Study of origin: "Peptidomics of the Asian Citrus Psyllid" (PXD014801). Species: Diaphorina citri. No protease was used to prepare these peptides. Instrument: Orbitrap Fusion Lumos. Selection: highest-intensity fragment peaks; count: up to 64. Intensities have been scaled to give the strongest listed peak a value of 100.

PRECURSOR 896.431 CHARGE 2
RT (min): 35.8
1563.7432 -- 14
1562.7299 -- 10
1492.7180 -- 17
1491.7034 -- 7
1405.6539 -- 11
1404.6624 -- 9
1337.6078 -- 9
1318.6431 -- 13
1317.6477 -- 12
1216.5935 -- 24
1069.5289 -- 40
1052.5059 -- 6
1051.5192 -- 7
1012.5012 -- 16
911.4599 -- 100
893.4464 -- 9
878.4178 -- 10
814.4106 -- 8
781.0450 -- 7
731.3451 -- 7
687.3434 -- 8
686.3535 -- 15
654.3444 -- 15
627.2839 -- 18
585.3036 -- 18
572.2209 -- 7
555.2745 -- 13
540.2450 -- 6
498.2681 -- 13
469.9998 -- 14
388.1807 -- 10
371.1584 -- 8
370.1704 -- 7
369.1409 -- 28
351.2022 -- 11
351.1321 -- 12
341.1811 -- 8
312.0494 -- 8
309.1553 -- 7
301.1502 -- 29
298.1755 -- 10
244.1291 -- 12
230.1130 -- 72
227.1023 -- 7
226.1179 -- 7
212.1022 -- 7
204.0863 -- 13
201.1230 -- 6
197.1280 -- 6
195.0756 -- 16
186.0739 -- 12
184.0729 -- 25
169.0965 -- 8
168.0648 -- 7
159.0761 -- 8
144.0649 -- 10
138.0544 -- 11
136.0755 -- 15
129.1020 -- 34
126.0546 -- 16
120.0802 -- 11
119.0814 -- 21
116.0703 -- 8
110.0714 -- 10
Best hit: TQASSTFGTPGATSFGFK
Assignment confidence: firm
Explained intensity: 57%
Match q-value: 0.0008
Residues the ladder does not order: T1-Q2, G11-A12, G16-K18
Peak identities:
| m/z | ion |
|---|---|
| 120.0802 | immonium F |
| 129.1020 | y1-H2O |
| 159.0761 | internal AS |
| 212.1022 | b2-H2O |
| 226.1179 | internal PGA |
| 230.1130 | b2 |
| 301.1502 | b3 |
| 351.2022 | y3 |
| 370.1704 | b4-H2O |
| 371.1584 | b4-NH3 |
| 388.1807 | b4 |
| 498.2681 | y4 |
| 585.3036 | y5 |
| 686.3535 | y6 |
| 814.4106 | y8 |
| 893.4464 | y9-H2O |
| 911.4599 | y9 |
| 1012.5012 | y10 |
| 1051.5192 | y11-H2O |
| 1052.5059 | y11-NH3 |
| 1069.5289 | y11 |
| 1216.5935 | y12 |
| 1317.6477 | y13 |
| 1318.6431 | y13 isotope |
| 1404.6624 | y14 |
| 1405.6539 | y14 isotope |
| 1491.7034 | y15 |
| 1562.7299 | y16 |
| 1563.7432 | y16 isotope |